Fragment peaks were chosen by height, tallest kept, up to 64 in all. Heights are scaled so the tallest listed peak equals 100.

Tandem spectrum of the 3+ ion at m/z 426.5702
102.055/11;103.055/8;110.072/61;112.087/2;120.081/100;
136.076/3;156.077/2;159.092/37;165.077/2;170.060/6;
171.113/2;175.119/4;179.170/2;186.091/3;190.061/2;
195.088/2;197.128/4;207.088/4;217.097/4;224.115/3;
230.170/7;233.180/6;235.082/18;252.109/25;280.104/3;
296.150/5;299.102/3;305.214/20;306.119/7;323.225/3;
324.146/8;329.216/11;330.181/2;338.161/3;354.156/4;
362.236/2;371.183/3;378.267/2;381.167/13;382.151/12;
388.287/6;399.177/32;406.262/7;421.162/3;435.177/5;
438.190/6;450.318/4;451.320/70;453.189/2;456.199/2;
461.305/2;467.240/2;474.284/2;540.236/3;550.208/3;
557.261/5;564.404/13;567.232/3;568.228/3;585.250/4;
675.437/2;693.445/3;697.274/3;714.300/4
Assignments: 451.32 (y1 +K[TMTpro]), 564.40 (y2 +L), 693.45 (y3 +E), 399.18 (b3 +FNH), 714.30 (b5 +WE), 675.44 (y3-H2O), 381.17 (b3-H2O), 382.15 (b3-NH3), 568.23 (b4-NH3), 697.27 (b5-NH3), 371.18 (a3), 224.12 (internal NH-CO), 252.11 (internal NH), 296.15 (internal HW-CO), 324.15 (internal HW), 435.18 (internal HWE-H2O), 438.19 (internal NHW), 453.19 (internal HWE), 567.23 (internal NHWE), 102.06 (Imm-E), 110.07 (Imm-H), 120.08 (Imm-F), 159.09 (Imm-W), 305.21 (cleaved tag)
Peptide: FNHWELK[TMTpro]
Confidence in the match: 95%
Modified residues: a TMTpro tag on K7
Matched intensity: 73%
Residues whose order the peaks leave open: F1-H3

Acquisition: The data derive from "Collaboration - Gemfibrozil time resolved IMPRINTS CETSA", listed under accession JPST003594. In terms of species, the sample is from Homo sapiens. Sample details: strain: PC3; fraction: 8. Proteins were proteolysed with trypsin. These are HCD spectra acquired on Q Exactive.